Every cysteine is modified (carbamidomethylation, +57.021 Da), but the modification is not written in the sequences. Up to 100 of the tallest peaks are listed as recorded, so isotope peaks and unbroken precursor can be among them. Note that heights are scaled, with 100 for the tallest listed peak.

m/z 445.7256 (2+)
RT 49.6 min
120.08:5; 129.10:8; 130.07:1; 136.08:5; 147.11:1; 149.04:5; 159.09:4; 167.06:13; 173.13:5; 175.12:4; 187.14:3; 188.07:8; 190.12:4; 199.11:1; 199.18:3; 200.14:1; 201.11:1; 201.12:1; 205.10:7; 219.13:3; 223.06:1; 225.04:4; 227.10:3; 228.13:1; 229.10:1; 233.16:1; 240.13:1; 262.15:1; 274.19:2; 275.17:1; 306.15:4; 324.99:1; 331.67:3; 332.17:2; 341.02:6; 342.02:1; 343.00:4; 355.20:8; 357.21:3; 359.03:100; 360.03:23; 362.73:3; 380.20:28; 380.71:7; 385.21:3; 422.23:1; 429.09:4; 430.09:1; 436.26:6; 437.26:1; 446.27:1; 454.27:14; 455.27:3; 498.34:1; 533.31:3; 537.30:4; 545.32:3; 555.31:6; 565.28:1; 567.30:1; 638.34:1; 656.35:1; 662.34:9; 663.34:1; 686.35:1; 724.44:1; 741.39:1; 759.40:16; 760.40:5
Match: MPEKVTW - high, 98%
Modifications: none
Matched intensity: 32%
Bond coverage: 5 of 6
Protein match: Large ribosomal subunit protein eL19 (Rpl19, P84099)
Position in protein: 89-95
Taxon: Mus musculus
Precursor neutral mass: 889.437 Da
Residues the ladder does not order: K4-V5
Annotated peaks: imm. W (159.09); a2 (201.11); y1 (205.10); b2 (229.10); y2 (306.15); int(PEK) (355.20); int(EKV) (357.21); y6^2+ (380.20); y6^2+ iso1 (380.71); int(PEKV) (454.27); int(PEKV) iso1 (455.27); y4 (533.31); int(PEKVT) (555.31); b5-H2O (567.30); y5 (662.34); y5 iso1 (663.34); b6 (686.35); y6-H2O (741.39); y6 (759.40); y6 iso1 (760.40)

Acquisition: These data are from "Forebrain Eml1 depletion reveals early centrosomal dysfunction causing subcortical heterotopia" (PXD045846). Taxon: Mus musculus. The proteins had been digested by trypsin. Fragmentation by HCD; spectra measured on Q Exactive.